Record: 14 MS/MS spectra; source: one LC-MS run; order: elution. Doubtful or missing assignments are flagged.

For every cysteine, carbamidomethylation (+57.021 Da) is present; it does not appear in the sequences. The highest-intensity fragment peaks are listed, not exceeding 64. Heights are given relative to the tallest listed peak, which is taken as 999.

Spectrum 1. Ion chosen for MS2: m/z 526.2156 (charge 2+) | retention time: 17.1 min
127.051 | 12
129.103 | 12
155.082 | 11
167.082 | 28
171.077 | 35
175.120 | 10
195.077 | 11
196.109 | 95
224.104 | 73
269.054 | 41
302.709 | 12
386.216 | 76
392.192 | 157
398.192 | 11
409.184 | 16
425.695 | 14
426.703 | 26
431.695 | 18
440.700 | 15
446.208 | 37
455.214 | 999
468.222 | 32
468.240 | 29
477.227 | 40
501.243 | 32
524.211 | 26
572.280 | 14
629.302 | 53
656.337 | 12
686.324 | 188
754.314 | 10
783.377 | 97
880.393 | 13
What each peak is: 175.120 -> y1, 386.216 -> y4, 501.243 -> y5, 572.280 -> y6, 629.302 -> y7, 686.324 -> y8, 783.377 -> y9, 392.192 -> y9++, 269.054 -> b2, 426.703 -> y10-H3PO4++, 171.077 -> b2-H3PO4, 477.227 -> precursor-H3PO4++
Interpretation: TS[Phospho]PGGADGGPR - very high, 98%
PTMs: phosphorylation on S2
Bonds covered: 7 of 10

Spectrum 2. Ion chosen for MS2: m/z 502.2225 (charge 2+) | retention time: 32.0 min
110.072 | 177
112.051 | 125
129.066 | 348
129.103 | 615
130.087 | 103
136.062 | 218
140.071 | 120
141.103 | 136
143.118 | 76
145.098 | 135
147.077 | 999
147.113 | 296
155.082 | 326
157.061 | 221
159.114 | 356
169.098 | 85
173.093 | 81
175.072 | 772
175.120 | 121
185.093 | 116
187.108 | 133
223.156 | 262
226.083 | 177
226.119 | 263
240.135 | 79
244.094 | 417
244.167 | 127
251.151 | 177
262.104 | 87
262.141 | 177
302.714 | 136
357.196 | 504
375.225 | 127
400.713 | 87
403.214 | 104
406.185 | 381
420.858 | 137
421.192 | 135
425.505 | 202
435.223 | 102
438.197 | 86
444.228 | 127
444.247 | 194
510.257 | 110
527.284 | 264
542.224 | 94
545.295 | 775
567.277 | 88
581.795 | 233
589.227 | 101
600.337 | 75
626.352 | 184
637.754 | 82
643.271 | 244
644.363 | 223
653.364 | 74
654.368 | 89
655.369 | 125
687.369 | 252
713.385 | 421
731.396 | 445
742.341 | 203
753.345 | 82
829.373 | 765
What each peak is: 147.113 -> y1, 262.141 -> y2, 375.225 -> y3, 542.224 -> y4, 643.271 -> y5, 742.341 -> y6, 829.373 -> y7, 175.072 -> b2, 262.104 -> b3, 129.103 -> y1-H2O, 130.087 -> y1-NH3, 444.247 -> y4-H3PO4, 545.295 -> y5-H3PO4, 644.363 -> y6-H3PO4, 731.396 -> y7-H3PO4, 406.185 -> y7-H2O++, 157.061 -> b2-H2O, 244.094 -> b3-H2O, 147.077 -> a2, 159.114 -> int. SV-CO, 169.098 -> int. SV-H2O, 187.108 -> int. SV
Interpretation: SSSVTS[Phospho]IDK - very high, 99%
PTMs: phosphorylation on S6
Bonds covered: 7 of 8

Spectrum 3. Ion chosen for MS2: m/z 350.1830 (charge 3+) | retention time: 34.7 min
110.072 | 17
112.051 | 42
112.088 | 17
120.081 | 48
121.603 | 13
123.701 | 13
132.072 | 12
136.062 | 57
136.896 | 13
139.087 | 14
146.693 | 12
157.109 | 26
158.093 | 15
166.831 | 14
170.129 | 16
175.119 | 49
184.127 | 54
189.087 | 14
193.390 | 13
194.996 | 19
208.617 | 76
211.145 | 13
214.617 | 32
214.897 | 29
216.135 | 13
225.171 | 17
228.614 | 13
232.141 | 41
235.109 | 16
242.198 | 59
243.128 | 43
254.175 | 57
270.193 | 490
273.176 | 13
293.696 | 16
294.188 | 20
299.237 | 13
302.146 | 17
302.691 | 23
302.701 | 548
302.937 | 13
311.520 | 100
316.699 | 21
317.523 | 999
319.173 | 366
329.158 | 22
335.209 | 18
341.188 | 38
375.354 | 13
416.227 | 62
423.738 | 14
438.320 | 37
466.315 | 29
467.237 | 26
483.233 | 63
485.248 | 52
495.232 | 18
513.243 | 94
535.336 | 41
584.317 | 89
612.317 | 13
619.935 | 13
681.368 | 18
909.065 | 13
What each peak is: 175.119 -> y1, 232.141 -> y2, 319.173 -> y3, 416.227 -> y4, 208.617 -> y4++, 270.193 -> b2, 184.127 -> b3++, 466.315 -> b4, 157.109 -> y1-H2O, 158.093 -> y1-NH3, 302.146 -> y3-NH3, 485.248 -> y5-H3PO4, 243.128 -> y5-H3PO4++, 584.317 -> y6-H3PO4, 681.368 -> y7-H3PO4, 341.188 -> y7-H3PO4++, 535.336 -> b5-H3PO4, 316.699 -> b6-H3PO4++, 242.198 -> a2, 438.320 -> a4, 317.523 -> precursor-H3PO4+++, 211.145 -> int. LP, 112.088 -> imm. R-NH3
Interpretation: RLPVS[Phospho]PSGR - very high, 99%
PTMs: phosphorylation on S5
Bonds covered: 7 of 8

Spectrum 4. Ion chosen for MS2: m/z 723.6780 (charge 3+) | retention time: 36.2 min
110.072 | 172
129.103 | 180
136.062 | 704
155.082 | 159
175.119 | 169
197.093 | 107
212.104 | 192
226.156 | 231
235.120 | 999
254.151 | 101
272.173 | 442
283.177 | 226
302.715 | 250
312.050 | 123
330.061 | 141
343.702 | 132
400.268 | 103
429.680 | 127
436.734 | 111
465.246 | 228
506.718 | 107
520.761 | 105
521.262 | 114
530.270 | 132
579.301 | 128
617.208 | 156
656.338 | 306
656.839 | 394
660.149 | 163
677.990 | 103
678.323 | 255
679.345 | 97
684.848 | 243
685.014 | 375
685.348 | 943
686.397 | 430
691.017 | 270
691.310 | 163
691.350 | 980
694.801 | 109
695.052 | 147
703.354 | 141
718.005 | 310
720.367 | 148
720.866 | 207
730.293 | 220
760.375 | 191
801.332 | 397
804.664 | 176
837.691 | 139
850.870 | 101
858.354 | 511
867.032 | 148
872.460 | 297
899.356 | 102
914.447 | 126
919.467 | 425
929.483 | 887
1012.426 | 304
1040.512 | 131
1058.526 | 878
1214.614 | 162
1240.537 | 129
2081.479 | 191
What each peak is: 175.119 -> y1, 272.173 -> y2, 400.268 -> y3, 686.397 -> y6, 343.702 -> y6++, 872.460 -> y8, 436.734 -> y8++, 929.483 -> y9, 465.246 -> y9++, 1058.526 -> y10, 579.301 -> y11++, 1214.614 -> y12, 656.338 -> y13++, 684.848 -> y14++, 720.367 -> y15++, 677.990 -> y20+++, 235.120 -> b2, 617.208 -> b5, 730.293 -> b6, 801.332 -> b7, 858.354 -> b8, 429.680 -> b8++, 1012.426 -> b10, 506.718 -> b10++, 1240.537 -> b12, 1040.512 -> y10-H2O, 520.761 -> y10-H2O++, 703.354 -> b7-H3PO4, 760.375 -> b8-H3PO4, 914.447 -> b10-H3PO4, 691.017 -> precursor-H3PO4+++, 718.005 -> precursor-NH3+++, 155.082 -> int. GP, 212.104 -> int. GPG, 226.156 -> int. KP, 254.151 -> int. PGV, 110.072 -> imm. H, 521.262 -> y10-H2O++ isotope, 656.839 -> y13++ isotope, 720.866 -> y15++ isotope
Interpretation: HPS[Phospho]SQLAGPGVEGGEGTQKPR - low, 55% or HPSS[Phospho]QLAGPGVEGGEGTQKPR - low, 45%
Localization is not certain.

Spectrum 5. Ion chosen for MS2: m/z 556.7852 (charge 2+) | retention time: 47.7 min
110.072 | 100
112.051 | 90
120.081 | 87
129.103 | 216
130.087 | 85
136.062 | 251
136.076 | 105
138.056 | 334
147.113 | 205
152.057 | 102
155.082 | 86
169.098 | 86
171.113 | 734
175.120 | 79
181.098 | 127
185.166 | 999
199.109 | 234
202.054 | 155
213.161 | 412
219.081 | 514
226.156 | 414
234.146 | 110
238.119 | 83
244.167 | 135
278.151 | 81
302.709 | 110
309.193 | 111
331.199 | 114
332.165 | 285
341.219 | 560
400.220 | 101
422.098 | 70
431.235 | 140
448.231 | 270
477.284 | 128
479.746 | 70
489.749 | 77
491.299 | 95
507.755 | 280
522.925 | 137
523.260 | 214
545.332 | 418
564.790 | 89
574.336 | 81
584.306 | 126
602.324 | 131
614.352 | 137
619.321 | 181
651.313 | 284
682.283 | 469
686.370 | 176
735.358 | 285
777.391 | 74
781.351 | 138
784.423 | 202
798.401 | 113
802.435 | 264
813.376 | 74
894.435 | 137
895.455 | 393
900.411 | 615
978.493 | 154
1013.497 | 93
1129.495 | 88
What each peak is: 147.113 -> y1, 234.146 -> y2, 545.332 -> y5, 813.376 -> y7, 900.411 -> y8, 1013.497 -> y9, 213.161 -> b2, 129.103 -> y1-H2O, 130.087 -> y1-NH3, 614.352 -> y6-H3PO4, 802.435 -> y8-H3PO4, 185.166 -> a2
Interpretation: VLSTS[Phospho]PTISK - high, 95%
PTMs: phosphorylation on S5
Bonds covered: 6 of 9

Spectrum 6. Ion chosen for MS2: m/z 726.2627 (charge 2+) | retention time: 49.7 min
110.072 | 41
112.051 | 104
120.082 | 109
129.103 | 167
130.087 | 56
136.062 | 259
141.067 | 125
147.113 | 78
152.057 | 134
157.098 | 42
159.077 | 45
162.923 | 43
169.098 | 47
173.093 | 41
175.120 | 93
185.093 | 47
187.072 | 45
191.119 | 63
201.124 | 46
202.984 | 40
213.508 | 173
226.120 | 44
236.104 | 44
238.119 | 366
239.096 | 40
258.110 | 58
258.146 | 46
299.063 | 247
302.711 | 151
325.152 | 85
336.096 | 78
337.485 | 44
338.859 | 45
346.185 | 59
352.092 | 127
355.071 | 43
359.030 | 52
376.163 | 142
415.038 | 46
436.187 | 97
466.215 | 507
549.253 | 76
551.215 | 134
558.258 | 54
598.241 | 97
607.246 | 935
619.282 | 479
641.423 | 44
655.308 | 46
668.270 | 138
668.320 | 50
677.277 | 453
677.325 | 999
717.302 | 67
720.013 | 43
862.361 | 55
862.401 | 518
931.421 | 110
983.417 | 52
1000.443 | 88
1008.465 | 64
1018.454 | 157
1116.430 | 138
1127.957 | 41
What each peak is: 147.113 -> y1, 436.187 -> y3, 551.215 -> y4, 862.401 -> y7, 1116.430 -> y9, 607.246 -> y10++, 336.096 -> b3, 129.103 -> y1-H2O, 130.087 -> y1-NH3, 258.146 -> y2-H2O, 931.421 -> y8-H3PO4, 466.215 -> y8-H3PO4++, 1018.454 -> y9-H3PO4, 558.258 -> y10-H3PO4++, 598.241 -> y10-H2O++, 141.067 -> b2-H3PO4, 238.119 -> b3-H3PO4, 325.152 -> b4-H3PO4, 677.277 -> precursor-H3PO4++, 157.098 -> int. PS-CO, 169.098 -> int. AP, 185.093 -> int. PS, 352.092 -> int. PSS[Phospho]
Interpretation: S[Phospho]APSS[Phospho]PTLDCEK - very high, 99%
PTMs: phosphorylation on S1 and phosphorylation on S5
Bonds covered: 6 of 11

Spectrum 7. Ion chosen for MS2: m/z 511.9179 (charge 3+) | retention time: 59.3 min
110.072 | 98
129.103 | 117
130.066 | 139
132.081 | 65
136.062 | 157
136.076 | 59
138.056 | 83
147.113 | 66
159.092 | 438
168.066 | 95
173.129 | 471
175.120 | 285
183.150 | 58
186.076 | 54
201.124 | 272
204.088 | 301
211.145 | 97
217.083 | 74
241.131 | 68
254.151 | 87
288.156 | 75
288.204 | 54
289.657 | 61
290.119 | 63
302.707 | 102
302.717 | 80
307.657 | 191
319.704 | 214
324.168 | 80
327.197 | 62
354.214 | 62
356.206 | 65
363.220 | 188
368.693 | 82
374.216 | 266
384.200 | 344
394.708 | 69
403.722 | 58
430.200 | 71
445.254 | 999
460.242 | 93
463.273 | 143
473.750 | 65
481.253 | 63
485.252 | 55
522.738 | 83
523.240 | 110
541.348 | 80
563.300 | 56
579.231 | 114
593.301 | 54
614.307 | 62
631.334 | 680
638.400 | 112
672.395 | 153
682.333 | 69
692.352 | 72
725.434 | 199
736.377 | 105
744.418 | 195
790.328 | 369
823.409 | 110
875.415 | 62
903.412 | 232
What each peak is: 175.120 -> y1, 374.216 -> y3, 445.254 -> y4, 631.334 -> y5, 744.418 -> y6, 579.231 -> b5, 290.119 -> b5++, 790.328 -> b7, 903.412 -> b8, 356.206 -> y3-H2O, 614.307 -> y5-NH3, 307.657 -> y5-NH3++, 384.200 -> b4-H3PO4, 481.253 -> b5-H3PO4, 241.131 -> b5-H3PO4++, 289.657 -> b6-H3PO4++, 692.352 -> b7-H3PO4, 875.415 -> a8, 485.252 -> int. NLWA, 159.092 -> imm. W
Interpretation: S[Phospho]RSAPPNLWAAQR - low, 50% or SRS[Phospho]APPNLWAAQR - low, 45%
Localization is not certain.

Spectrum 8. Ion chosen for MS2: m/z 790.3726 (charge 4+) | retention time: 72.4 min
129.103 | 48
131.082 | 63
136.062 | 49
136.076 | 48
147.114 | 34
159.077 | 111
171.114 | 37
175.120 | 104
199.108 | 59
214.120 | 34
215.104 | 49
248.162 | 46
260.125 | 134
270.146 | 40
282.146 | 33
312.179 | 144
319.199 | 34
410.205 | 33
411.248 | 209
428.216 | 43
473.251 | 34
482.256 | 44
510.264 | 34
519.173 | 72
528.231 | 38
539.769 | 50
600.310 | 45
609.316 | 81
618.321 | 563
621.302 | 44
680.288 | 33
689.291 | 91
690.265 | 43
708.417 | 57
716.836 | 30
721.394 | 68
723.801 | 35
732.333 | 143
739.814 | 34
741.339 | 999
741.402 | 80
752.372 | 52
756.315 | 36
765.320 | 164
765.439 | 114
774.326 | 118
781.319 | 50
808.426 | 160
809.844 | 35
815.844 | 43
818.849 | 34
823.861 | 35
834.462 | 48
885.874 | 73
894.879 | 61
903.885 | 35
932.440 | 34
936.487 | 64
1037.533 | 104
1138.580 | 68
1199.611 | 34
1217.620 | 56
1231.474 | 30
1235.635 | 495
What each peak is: 147.114 -> y1, 248.162 -> y2, 319.199 -> y3, 721.394 -> y7, 808.426 -> y8, 936.487 -> y9, 1037.533 -> y10, 1138.580 -> y11, 1235.635 -> y12, 618.321 -> y12++, 159.077 -> b2, 260.125 -> b3, 428.216 -> b5, 818.849 -> b16++, 129.103 -> y1-H2O, 510.264 -> y10-H2O++, 1217.620 -> y12-H2O, 609.316 -> y12-H2O++, 410.205 -> b5-H2O, 809.844 -> b16-H2O++, 903.885 -> b18-H2O++, 131.082 -> a2, 270.146 -> int. ATP, 528.231 -> int. PATEE
Interpretation: SATPATDGRAT[Phospho]PATEESTVPTTQSSAMLATK - moderate, 75% or SATPATDGRATPAT[Phospho]EESTVPTTQSSAMLATK - very low, 5% or other - very low, 20%
Localization is not certain.

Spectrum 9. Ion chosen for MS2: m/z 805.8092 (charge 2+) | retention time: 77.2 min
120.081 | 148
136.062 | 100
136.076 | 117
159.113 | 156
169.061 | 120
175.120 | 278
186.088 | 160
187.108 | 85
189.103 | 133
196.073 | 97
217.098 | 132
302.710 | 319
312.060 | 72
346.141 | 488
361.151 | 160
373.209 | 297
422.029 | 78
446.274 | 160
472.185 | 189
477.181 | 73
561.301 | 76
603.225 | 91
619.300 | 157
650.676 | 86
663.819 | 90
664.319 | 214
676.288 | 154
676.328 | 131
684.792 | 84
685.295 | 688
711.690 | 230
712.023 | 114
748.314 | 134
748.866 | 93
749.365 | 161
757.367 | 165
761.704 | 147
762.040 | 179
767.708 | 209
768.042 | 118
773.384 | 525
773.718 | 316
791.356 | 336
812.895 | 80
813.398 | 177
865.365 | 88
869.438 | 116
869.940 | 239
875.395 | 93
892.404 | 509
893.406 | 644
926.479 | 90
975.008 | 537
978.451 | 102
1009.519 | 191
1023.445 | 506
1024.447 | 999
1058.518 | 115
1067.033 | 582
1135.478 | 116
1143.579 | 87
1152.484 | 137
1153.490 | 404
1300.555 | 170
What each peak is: 175.120 -> y1, 446.274 -> y4, 561.301 -> y5, 676.328 -> y6, 791.356 -> y7, 892.404 -> y8, 1023.445 -> y9, 1152.484 -> y10, 312.060 -> b3, 684.792 -> y12-H3PO4++, 361.151 -> b4-H3PO4, 120.081 -> imm. F
Interpretation: GSS[Phospho]FEMTDDDSAIR - high, 90% or GS[Phospho]SFEMTDDDSAIR - very low, 5%
Localization is not certain.
PTMs: phosphorylation on S3
Bonds covered: 9 of 13

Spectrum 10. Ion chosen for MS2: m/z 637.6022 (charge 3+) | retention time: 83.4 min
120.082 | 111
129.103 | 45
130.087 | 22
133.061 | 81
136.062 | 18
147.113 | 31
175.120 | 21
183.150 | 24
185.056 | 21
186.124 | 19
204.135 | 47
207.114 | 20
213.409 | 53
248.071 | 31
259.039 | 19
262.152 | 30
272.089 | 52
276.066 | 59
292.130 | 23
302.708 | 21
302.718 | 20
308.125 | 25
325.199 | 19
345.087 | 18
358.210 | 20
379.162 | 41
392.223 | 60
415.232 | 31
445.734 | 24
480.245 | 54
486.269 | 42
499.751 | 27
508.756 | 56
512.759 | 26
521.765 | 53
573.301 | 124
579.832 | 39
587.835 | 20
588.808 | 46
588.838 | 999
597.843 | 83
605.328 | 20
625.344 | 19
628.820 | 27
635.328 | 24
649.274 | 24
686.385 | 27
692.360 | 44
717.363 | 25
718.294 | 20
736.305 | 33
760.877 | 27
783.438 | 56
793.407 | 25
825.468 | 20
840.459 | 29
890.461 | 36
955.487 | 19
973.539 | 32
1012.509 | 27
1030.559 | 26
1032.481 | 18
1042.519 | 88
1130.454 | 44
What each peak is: 175.120 -> y1, 262.152 -> y2, 605.328 -> y5, 692.360 -> y6, 793.407 -> y7, 890.461 -> y8, 445.734 -> y8++, 276.066 -> b2, 486.269 -> y4-H2O, 480.245 -> y9-H3PO4++, 345.087 -> b3-H2O, 248.071 -> a2
Interpretation: DCSYGAVTS[Phospho]PTSTLESR - high, 85% or other - very low, 15%
PTMs: phosphorylation on S9
Bonds covered: 7 of 16

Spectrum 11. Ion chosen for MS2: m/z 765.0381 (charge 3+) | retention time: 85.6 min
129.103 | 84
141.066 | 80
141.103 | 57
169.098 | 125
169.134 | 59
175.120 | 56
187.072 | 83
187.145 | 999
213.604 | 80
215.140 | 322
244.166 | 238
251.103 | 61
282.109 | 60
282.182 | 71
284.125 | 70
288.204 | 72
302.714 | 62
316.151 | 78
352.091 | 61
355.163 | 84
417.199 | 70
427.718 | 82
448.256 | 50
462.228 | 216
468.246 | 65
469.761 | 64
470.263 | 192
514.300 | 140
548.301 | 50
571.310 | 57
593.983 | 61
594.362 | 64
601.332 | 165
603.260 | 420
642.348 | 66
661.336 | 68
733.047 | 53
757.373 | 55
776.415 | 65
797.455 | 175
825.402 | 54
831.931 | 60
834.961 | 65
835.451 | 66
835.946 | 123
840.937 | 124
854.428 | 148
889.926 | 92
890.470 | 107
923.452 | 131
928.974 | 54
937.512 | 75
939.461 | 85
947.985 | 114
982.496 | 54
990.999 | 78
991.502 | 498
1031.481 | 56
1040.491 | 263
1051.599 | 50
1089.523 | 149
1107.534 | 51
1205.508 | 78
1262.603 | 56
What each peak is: 175.120 -> y1, 288.204 -> y2, 514.300 -> y4, 601.332 -> y5, 797.455 -> y7, 215.140 -> b2, 417.199 -> b4, 937.512 -> y9-H3PO4, 990.999 -> y18-H3PO4++, 1031.481 -> y18-NH3++, 187.145 -> a2, 316.151 -> int. LSD
Interpretation: TLSDVEDQKELAS[Phospho]PVSPELR - high, 90%
PTMs: phosphorylation on S13
Bonds covered: 7 of 19

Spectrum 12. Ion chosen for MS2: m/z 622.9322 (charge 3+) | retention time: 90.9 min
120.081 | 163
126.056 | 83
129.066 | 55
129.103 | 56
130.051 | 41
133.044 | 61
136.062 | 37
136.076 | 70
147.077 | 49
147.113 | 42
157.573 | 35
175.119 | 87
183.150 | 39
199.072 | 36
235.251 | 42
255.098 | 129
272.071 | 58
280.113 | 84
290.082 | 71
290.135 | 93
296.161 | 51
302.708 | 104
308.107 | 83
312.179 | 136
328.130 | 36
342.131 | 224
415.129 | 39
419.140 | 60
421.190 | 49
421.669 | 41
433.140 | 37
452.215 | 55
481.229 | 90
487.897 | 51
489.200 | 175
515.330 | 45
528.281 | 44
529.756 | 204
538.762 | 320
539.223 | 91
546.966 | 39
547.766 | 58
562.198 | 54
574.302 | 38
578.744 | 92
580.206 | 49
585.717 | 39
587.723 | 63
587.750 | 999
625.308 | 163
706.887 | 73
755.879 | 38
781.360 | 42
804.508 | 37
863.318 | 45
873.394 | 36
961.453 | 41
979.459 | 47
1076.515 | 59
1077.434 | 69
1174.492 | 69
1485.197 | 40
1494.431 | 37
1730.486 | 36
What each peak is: 175.119 -> y1, 312.179 -> y2, 625.308 -> y5, 1077.434 -> y9, 539.223 -> y9++, 1174.492 -> y10, 587.750 -> y10++, 433.140 -> b3, 580.206 -> b4, 781.360 -> y7-H3PO4, 979.459 -> y9-H3PO4, 1076.515 -> y10-H3PO4, 538.762 -> y10-H3PO4++, 578.744 -> y10-H2O++, 255.098 -> b2-H2O, 415.129 -> b3-H2O, 562.198 -> b4-H2O, 272.071 -> int. EC-H2O, 280.113 -> int. CF-CO, 290.082 -> int. EC, 296.161 -> int. PPT, 308.107 -> int. CF, 421.190 -> int. CFL, 120.081 -> imm. F, 133.044 -> imm. C(cam)
Interpretation: [Acetyl]-TECFLPPTSS[Phospho]PSEHR - high, 85% or [Acetyl]-TECFLPPTS[Phospho]SPSEHR - very low, 15%
Localization is not certain.
PTMs: acetylation on the N-terminus and phosphorylation on S10
Bonds covered: 7 of 14

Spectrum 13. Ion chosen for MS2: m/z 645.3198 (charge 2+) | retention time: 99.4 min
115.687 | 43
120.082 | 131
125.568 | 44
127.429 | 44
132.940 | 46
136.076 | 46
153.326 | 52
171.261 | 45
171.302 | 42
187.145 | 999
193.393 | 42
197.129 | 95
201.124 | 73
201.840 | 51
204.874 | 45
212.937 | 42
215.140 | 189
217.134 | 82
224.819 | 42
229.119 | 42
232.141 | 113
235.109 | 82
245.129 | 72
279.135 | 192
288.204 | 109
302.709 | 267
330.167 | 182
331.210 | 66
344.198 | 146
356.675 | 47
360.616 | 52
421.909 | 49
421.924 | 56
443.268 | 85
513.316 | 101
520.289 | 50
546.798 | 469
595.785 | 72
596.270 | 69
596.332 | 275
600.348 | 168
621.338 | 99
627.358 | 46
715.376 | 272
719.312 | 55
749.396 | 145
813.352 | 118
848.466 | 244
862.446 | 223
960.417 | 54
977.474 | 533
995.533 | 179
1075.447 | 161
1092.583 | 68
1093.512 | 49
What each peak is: 288.204 -> y2, 719.312 -> y5, 1093.512 -> y8, 595.785 -> y9++, 197.129 -> b2, 344.198 -> b3, 443.268 -> b4, 520.289 -> y4-H3PO4, 621.338 -> y5-H3PO4, 749.396 -> y6-H3PO4, 848.466 -> y7-H3PO4, 995.533 -> y8-H3PO4, 1092.583 -> y9-H3PO4, 546.798 -> y9-H3PO4++, 596.332 -> precursor-H3PO4++, 120.082 -> imm. F, 136.076 -> imm. Y
Interpretation: VPFVQTYS[Phospho]LR - high, 90% or VPFVQT[Phospho]YSLR - very low, 10%
Localization is not certain.
PTMs: phosphorylation on S8
Bonds covered: 6 of 9

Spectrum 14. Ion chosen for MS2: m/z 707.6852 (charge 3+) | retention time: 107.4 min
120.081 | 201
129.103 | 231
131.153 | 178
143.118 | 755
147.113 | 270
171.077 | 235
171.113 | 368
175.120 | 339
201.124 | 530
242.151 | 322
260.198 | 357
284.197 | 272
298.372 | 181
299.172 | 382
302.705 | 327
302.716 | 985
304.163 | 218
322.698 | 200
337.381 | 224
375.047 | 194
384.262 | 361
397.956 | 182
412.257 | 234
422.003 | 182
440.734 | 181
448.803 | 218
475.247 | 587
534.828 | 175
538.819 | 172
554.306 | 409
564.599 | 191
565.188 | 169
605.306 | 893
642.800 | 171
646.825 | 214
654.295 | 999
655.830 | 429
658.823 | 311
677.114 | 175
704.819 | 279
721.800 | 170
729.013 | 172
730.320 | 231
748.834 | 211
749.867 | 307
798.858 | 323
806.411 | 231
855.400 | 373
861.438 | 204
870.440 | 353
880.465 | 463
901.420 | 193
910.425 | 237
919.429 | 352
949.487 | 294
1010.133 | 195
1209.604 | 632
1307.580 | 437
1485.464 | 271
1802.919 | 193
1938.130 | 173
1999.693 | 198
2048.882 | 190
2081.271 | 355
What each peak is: 175.120 -> y1, 304.163 -> y2, 554.306 -> y4, 880.465 -> y7, 440.734 -> y7++, 1307.580 -> y10, 654.295 -> y10++, 704.819 -> y11++, 798.858 -> y13++, 855.400 -> y14++, 919.429 -> y16++, 171.113 -> b2, 284.197 -> b3, 412.257 -> b5, 949.487 -> y8-H3PO4, 475.247 -> y8-H3PO4++, 1209.604 -> y10-H3PO4, 605.306 -> y10-H3PO4++, 655.830 -> y11-H3PO4++, 749.867 -> y13-H3PO4++, 806.411 -> y14-H3PO4++, 870.440 -> y16-H3PO4++, 910.425 -> y16-H2O++, 143.118 -> a2, 384.262 -> a5, 242.151 -> int. LGA
Interpretation: GLLGALTSTPYS[Phospho]PTQHLER - very high, 99%
PTMs: phosphorylation on S12
Bonds covered: 10 of 18

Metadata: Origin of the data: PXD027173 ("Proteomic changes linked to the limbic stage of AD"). Species sampled: Homo sapiens. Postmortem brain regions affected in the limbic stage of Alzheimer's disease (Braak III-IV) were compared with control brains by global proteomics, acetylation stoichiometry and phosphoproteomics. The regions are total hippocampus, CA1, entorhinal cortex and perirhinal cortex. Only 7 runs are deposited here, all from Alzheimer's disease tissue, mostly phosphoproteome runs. Experimental condition: material: brain tissue, perirhinal cortex; clinical group: Alzheimer's disease (Braak stage III-IV); extract: Fe(III)-IMAC phosphopeptide enrichment. The protease used was trypsin. Instrument used: Q Exactive HF. Fragmentation used: HCD.